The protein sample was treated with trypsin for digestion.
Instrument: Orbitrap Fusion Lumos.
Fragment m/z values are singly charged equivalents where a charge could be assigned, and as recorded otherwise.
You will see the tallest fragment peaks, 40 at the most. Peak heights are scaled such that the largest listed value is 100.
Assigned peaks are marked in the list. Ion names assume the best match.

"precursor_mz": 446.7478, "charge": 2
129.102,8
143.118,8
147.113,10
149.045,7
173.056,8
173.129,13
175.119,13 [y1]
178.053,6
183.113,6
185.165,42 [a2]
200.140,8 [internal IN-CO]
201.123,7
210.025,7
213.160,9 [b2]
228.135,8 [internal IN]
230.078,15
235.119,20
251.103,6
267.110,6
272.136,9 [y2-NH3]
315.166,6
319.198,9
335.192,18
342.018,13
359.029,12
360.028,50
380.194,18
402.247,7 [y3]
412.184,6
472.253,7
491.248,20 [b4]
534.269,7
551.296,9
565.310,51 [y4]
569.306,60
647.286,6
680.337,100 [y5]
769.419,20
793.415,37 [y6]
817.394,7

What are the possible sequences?
  VLDYINR | confident

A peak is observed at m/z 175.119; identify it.
The signal at m/z 175.119 corresponds to y1, namely the last residue (R), charge 1+.

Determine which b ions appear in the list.
b2 and b4.

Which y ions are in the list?
y1, y3, y4, y5 and y6.